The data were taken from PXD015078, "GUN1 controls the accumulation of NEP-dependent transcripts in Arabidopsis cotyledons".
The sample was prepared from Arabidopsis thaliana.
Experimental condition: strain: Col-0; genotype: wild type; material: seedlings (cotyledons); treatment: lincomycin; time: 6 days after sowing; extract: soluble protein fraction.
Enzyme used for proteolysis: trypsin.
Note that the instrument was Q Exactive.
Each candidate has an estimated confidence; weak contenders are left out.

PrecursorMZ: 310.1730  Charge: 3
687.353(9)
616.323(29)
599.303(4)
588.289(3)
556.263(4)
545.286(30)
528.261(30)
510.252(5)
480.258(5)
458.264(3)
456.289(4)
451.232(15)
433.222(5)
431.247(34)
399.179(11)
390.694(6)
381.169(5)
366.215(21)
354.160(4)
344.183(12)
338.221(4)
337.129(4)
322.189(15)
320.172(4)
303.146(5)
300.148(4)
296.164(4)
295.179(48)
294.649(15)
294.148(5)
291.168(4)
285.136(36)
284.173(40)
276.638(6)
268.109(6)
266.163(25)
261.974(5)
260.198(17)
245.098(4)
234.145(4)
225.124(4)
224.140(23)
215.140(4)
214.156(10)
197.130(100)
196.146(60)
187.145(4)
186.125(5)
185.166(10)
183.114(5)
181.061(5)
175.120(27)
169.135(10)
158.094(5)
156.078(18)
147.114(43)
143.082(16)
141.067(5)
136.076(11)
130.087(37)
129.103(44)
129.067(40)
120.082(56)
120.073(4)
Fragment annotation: 147.114 (y(1)) | 284.173 (y(2)) | 431.247 (y(3)) | 545.286 (y(4)) | 616.323 (y(5)) | 687.353 (y(6)) | 344.183 (y(6)++) | 129.103 (y(1)-H2O) | 130.087 (y(1)-NH3) | 266.163 (y(2)-H2O) | 528.261 (y(4)-NH3) | 599.303 (y(5)-NH3) | 300.148 (y(5)-NH3++) | 224.140 (b(2)-H2O) | 225.124 (b(2)-NH3) | 295.179 (b(3)-H2O) | 296.164 (b(3)-NH3) | 366.215 (b(4)-H2O) | 480.258 (b(5)-H2O) | 214.156 (a(2)) | 143.082 (int. AA) | 285.136 (int. FH) | 399.179 (int. NFH) | 120.082 (immonium F)
Assignment: QIAANFHK (99%)
Modifications: none
Precursor error: +4.9 ppm
Matched intensity: 55%
Bond coverage: 6 of 7
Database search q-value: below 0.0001
Precursor neutral mass: 927.497 Da
Residues whose order the peaks leave open: Q1-I2